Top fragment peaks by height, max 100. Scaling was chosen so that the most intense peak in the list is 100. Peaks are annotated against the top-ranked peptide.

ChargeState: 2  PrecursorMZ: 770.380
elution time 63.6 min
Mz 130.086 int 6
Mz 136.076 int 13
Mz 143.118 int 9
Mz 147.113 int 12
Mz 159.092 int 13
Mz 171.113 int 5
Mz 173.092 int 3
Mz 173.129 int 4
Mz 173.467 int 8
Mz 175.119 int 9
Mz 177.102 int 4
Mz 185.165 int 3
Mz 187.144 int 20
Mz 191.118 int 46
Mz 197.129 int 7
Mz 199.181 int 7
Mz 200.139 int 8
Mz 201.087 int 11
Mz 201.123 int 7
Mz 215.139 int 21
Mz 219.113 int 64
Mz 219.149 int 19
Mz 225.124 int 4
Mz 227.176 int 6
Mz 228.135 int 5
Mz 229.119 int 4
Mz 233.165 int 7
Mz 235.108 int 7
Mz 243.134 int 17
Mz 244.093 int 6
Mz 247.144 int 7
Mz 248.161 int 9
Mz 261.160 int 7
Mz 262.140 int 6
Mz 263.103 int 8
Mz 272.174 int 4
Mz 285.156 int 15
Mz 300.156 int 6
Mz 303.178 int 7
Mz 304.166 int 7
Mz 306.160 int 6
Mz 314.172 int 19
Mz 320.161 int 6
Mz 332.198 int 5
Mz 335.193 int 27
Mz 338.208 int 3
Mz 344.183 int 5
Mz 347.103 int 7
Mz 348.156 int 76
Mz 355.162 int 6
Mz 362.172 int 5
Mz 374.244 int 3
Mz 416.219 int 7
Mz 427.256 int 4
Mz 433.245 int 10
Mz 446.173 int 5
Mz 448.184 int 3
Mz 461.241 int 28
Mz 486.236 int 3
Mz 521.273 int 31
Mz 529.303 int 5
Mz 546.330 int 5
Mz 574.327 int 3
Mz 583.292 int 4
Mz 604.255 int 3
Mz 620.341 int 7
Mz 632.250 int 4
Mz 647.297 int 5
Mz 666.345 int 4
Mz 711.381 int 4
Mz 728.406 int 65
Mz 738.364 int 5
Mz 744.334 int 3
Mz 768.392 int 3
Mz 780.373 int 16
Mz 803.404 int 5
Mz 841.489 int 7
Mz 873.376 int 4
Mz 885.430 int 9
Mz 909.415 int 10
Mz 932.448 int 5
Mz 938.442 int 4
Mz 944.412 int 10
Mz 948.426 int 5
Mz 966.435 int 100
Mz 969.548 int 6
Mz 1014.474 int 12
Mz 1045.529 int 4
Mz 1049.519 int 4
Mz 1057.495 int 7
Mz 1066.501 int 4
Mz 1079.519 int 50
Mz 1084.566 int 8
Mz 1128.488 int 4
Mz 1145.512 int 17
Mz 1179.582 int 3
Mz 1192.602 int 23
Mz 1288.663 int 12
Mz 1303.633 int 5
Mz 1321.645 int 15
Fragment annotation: 130.086 is y1-NH3, 143.118 is internal LG-CO, 147.113 is y1, 159.092 is W immonium, 171.113 is internal LG, 173.092 is internal AE-CO, 191.118 is a2, 199.181 is internal LL-CO, 201.087 is internal AE, 215.139 is internal EL-CO, 219.113 is b2, 225.124 is internal EL-H2O, 227.176 is internal LL, 243.134 is internal EL, 248.161 is y2, 300.156 is internal LGE, 314.172 is internal AEL, 320.161 is a3, 335.193 is y3, 347.103 is internal GEC[Carbamidomethyl], 348.156 is b3, 427.256 is internal AELL, 433.245 is a4, 446.173 is internal GEC[Carbamidomethyl]V, 461.241 is b4, 521.273 is y4, 546.330 is a5, 574.327 is b5, 620.341 is y5, 780.373 is y6, 909.415 is y7, 948.426 is y8-H2O, 966.435 is y8, 1079.519 is y9, 1192.602 is y10, 1303.633 is y11-H2O, 1321.645 is y11
Candidate peptides:
  FAELLGEC[Carbamidomethyl]VWSTK 99%
Mods: carbamidomethylation on C8
Calculated mass: 1538.7439 Da
Matched intensity: 60%
Backbone bonds with an ion: 11 of 12
Observed mass: 1538.745 Da
Residues whose order the peaks leave open: F1-A2

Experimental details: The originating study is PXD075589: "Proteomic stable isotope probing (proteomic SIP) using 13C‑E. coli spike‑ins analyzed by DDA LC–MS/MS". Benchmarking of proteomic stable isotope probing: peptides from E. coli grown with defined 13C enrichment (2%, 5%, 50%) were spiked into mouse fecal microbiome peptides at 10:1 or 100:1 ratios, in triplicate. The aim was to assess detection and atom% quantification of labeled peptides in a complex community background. Fecal and culture pellets lysed in SDS/DTT with sonication, TCA/acetone precipitation, urea resolubilisation, iodoacetamide alkylation, FASP trypsin digestion, desalting; spike-in mixes analysed by nanoLC-MS/MS (XSelect CSH C18) on Orbitrap Fusion in DDA mode. Experimental condition: organism: mouse gut microbiome with Escherichia coli spike-in; material: feces peptides spiked with E. coli peptides; treatment: 13C-labeled E. coli peptide spike-in; dose: 2 atom% 13C. The peptides result from digestion with trypsin. MS instrument: Orbitrap Fusion | fragmentation: HCD.